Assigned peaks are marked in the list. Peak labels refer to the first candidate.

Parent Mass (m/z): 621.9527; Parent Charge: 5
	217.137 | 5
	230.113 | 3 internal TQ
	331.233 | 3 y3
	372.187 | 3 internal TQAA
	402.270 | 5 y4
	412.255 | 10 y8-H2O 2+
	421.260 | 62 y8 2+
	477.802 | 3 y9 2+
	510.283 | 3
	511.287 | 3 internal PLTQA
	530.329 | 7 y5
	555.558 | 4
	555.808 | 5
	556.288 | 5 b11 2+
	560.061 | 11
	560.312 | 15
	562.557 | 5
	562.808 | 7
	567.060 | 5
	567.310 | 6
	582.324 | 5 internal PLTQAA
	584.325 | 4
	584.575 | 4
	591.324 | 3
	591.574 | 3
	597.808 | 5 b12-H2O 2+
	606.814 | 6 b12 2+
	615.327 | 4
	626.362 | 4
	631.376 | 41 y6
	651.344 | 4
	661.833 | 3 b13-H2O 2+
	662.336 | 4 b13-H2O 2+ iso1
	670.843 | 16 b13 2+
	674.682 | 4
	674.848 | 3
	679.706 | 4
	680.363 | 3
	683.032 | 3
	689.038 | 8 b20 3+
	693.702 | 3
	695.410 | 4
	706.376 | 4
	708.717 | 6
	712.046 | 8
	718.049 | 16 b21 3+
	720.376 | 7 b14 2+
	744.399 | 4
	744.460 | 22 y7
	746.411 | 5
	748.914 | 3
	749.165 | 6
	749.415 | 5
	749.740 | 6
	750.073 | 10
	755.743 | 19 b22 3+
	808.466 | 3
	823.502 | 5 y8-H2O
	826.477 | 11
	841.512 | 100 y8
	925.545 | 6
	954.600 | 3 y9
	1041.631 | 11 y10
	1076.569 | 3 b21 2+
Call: ISDGKKQEGPATQVSKKNPASLPLTQAALK
Certainty: very likely
Monoisotopic mass: 3104.7194 Da | Mass error: +2.5 ppm | Share of listed intensity explained: 66% | From protein: Treacle protein (TCOF1, Q13428) | Residues: 1049-1078 | Order not fixed by the main ion series: I1-A11, S15-A20, A28-K30

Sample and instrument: Biological source: Homo sapiens. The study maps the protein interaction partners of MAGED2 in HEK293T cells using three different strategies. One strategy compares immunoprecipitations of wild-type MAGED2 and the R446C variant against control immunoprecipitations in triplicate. The sample: strain: HEK293T; material: cells. Protease used: trypsin. Frag. method: HCD.